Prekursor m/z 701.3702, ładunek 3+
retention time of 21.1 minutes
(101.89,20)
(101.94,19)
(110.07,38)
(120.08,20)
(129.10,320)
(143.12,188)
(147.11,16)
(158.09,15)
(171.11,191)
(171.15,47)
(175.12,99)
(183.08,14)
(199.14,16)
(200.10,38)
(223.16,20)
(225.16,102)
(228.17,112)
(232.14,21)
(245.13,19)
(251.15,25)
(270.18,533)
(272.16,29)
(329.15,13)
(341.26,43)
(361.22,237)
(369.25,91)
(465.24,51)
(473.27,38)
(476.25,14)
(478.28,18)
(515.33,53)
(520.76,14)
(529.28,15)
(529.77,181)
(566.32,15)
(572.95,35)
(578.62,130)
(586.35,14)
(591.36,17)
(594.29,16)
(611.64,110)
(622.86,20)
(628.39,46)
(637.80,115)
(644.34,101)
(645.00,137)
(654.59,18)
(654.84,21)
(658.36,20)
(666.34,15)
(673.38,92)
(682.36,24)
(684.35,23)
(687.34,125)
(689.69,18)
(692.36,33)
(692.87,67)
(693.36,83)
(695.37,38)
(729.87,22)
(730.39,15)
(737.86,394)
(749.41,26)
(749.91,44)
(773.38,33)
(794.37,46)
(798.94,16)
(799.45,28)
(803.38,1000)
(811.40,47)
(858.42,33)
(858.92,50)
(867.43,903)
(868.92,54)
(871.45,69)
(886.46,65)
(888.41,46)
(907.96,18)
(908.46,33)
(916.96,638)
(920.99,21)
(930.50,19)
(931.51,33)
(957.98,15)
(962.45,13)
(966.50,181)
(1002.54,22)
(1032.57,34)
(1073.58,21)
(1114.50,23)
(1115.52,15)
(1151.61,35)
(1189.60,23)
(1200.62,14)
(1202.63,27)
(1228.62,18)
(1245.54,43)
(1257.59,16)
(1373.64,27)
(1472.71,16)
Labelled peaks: 143.12 [a2], 158.09 [y1-NH3], 171.11 [b2], 171.15 [internal VV-CO], 175.12 [y1], 199.14 [internal VV], 228.17 [internal VK], 245.13 [y2-NH3], 270.18 [b3], 341.26 [a4], 361.22 [y3], 369.25 [b4], 465.24 [y8++], 476.25 [y4], 520.76 [y9-H2O++], 529.77 [y9++], 594.29 [y10++], 611.64 [y16+++], 628.39 [b6], 637.80 [y11++], 644.34 [y6], 682.36 [y18+++], 687.34 [y12++], 695.37 [precursor-H2O+++], 737.86 [y13++], 773.38 [y7], 794.37 [y14-H2O++], 803.38 [y14++], 858.42 [y15-H2O++], 858.92 [y15-NH3++], 867.43 [y15++], 871.45 [b16++], 907.96 [y16-H2O++], 908.46 [y16-H2O++ 13C], 916.96 [y16++], 957.98 [y17-NH3++], 966.50 [y17++]
Peptide: GLVVKMTVSEEREPADVSR (99%)
PTMs: none
Theoretical neutral mass: 2101.0838 Da
Explained intensity: 71%
Species: Akkermansia muciniphila
Precursor neutral mass: 2101.089 Da

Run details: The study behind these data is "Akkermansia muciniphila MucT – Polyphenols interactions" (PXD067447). Sample origin: Akkermansia muciniphila ATCC BAA-835. Recorded for this sample: strain: MucT (ATCC BAA-835); material: cells; medium: basal medium; treatment: vehicle control; time: 21 h. Digestion protease: trypsin. Peptides were fragmented with HCD and the spectra were recorded on Orbitrap Exploris 480.